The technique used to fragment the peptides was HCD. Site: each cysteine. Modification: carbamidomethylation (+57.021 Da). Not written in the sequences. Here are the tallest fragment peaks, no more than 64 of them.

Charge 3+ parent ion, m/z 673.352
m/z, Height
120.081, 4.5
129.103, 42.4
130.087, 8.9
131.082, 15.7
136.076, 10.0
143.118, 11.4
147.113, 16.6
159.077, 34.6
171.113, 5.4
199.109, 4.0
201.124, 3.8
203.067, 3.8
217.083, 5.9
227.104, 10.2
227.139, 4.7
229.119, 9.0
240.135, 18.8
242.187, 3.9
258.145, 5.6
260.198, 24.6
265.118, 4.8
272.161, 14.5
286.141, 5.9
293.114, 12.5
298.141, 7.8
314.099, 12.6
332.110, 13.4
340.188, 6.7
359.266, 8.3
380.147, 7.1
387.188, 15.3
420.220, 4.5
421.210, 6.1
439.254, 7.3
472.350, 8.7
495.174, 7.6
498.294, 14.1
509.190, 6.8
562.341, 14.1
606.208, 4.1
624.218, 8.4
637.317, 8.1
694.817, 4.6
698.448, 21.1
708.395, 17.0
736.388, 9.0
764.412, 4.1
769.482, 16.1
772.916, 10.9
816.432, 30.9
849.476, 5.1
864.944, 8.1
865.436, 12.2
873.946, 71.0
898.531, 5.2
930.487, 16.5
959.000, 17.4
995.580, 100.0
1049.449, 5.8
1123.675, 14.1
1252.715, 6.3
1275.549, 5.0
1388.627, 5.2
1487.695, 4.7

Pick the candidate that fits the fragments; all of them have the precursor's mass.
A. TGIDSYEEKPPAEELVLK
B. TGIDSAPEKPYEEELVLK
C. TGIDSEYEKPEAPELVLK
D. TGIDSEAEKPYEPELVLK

(C)

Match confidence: confident, 99%
Peaks accounted for:
m/z 129.10: y_1-H2O
m/z 130.09: y_1-NH3
m/z 131.08: a_2
m/z 136.08: imm Y
m/z 143.12: internal GI-CO
m/z 147.11: y_1
m/z 159.08: b_2
m/z 171.11: internal GI
m/z 199.11: internal PE-CO
m/z 201.12: internal ID-CO
m/z 203.07: internal DS
m/z 217.08: internal SE
m/z 227.10: internal PE
m/z 229.12: internal ID
m/z 240.14: internal EK-H2O
m/z 242.19: y_2-H2O
m/z 258.15: internal EK
m/z 260.20: y_2
m/z 265.12: internal EY-CO
m/z 272.16: b_3
m/z 286.14: internal GID
m/z 293.11: internal EY
m/z 298.14: internal PEA
m/z 314.10: internal DSE-H2O
m/z 332.11: internal DSE
m/z 340.19: internal PEL
m/z 359.27: y_3
m/z 380.15: internal SEY
m/z 387.19: b_4
m/z 421.21: internal YEK
m/z 439.25: internal PELV
m/z 472.35: y_4
m/z 495.17: internal DSEY
m/z 498.29: y_9++
m/z 509.19: internal SEYE
m/z 562.34: y_10++
m/z 637.32: internal PEAPEL
m/z 698.45: y_6
m/z 708.40: y_12++
m/z 769.48: y_7
m/z 772.92: y_13++
m/z 816.43: y_14++
m/z 864.94: y_15-H2O++
m/z 865.44: y_15-NH3++
m/z 873.95: y_15++
m/z 898.53: y_8
m/z 930.49: y_16++
m/z 959.00: y_17++
m/z 995.58: y_9
m/z 1123.68: y_10
m/z 1252.72: y_11